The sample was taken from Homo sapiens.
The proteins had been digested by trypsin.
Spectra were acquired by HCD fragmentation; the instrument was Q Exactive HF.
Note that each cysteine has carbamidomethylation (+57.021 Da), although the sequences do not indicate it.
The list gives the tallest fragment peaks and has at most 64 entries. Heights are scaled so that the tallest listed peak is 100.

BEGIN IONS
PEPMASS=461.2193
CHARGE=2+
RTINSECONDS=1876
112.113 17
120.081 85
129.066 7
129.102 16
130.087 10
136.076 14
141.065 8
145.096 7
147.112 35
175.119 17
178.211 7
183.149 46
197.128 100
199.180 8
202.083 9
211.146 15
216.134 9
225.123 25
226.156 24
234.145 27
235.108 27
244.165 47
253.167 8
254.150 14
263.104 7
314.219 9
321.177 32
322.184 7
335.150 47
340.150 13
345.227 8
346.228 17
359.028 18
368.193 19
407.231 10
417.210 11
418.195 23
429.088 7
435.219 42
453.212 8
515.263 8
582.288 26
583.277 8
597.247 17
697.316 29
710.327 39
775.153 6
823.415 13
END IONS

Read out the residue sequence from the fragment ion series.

In neutral form, the 2+ precursor at m/z 461.2193 has a mass of 920.424 Da.

y series, C-terminal residue first, counted from water plus a proton (19.018):
y1 147.112: +128.094 = K
y2 234.145: +87.033 = S
y3 321.177: +87.032 = S
y4 435.219: +114.042 = N
y5 582.288: +147.069 = F
y6 697.316: +115.028 = D
How far from the last y ion to MH+? 224.12 = a stretch of undetermined residues

Starting from a proton (1.007), the b series reads from the N-terminus:
b ion 225.123: +224.116 = a stretch of undetermined residues
b ion 340.150: +115.027 = D

From these steps alone: <gap 224.116>DFNSSK.

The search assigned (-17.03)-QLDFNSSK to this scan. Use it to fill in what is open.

Gap 224.116 -> (-17.03)-QL (224.116)
The peptide's calculated mass is 920.424 Da.

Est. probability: 99%
Annotation: 147.112 (y1+) | 234.145 (y2+) | 321.177 (y3+) | 435.219 (y4+) | 582.288 (y5+) | 697.316 (y6+) | 225.123 (b2+) | 340.150 (b3+) | 129.102 (y1-H2O+) | 130.087 (y1-NH3+) | 216.134 (y2-H2O+) | 417.210 (y4-H2O+) | 418.195 (y4-NH3+) | 197.128 (a2+) | 202.083 (NS internal) | 235.108 (DF-CO internal) | 263.104 (DF internal) | 120.081 (imm F)